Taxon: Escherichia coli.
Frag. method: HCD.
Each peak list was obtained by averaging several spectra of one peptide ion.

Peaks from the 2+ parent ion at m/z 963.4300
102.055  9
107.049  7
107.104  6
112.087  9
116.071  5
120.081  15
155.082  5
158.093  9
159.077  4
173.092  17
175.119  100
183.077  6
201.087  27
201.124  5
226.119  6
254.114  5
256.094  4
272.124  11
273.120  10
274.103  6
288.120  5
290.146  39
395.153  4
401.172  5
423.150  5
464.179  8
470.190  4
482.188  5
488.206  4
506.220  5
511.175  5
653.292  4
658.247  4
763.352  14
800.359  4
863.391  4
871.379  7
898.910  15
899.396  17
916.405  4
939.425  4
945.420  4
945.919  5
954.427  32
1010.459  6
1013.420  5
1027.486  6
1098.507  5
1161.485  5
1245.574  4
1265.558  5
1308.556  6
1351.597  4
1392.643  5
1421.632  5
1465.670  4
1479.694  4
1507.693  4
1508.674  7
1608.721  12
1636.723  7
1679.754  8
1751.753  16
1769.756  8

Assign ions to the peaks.
  175.119 y1
  290.146 y2
  954.427 p-H2O++
  201.087 b2
  173.092 a2
  899.396 y15++ 13C
  1751.753 b15
  898.910 y15++
  120.081 imm. F
  763.352 y12++
  1608.721 a14
  272.124 b3
  273.120 y2-NH3
  112.087 imm. R-NH3
  158.093 y1-NH3
  102.055 a1
  1508.674 y12-NH3
  1636.723 b14
  1027.486 y8
  1010.459 y8-NH3
  1308.556 y10-NH3
  183.077 b2-H2O
  254.114 b3-H2O
  1161.485 y9-NH3
  1421.632 y11-NH3
  201.124 internal SL
  401.172 b4
  506.220 y4
  288.120 internal AES
  1013.420 b9
  863.391 y14++
  653.292 y5
  800.359 y6
  470.190 b5-H2O
  488.206 y4-H2O

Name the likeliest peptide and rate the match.
  EAAESLFENLFFSEDR, carrying a sodium ion in place of a proton (+21.982 Da) at an undetermined site 99%